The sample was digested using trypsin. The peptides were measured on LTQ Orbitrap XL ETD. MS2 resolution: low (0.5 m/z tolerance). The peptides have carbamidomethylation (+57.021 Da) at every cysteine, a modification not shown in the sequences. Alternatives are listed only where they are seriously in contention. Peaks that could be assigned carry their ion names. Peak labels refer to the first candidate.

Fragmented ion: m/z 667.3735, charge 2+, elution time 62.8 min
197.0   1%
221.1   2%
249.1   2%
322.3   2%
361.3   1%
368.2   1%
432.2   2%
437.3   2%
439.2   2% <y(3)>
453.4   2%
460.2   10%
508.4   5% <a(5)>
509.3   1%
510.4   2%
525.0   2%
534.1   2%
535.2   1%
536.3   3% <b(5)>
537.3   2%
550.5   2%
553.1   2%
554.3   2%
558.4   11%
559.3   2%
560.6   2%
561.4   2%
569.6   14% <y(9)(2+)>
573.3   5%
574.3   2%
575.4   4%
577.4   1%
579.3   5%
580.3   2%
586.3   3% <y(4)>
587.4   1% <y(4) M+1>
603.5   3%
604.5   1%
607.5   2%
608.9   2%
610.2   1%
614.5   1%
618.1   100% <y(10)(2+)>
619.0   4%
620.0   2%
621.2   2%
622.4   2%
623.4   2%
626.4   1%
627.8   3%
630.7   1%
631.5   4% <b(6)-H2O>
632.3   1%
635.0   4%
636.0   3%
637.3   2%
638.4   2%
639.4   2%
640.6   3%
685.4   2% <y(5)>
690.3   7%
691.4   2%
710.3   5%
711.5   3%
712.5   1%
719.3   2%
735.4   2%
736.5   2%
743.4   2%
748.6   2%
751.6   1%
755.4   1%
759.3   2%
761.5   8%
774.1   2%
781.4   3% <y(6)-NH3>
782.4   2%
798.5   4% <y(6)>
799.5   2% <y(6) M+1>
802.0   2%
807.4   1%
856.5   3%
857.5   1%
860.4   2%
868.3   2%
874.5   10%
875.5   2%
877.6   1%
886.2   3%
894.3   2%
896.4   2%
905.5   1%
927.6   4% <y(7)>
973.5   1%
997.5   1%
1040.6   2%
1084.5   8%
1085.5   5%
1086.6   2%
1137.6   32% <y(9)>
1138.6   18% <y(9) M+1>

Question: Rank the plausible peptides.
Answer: VPPLEIVFYEK
Estimated confidence: 0.99
Alternatives: none

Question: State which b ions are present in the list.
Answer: b5.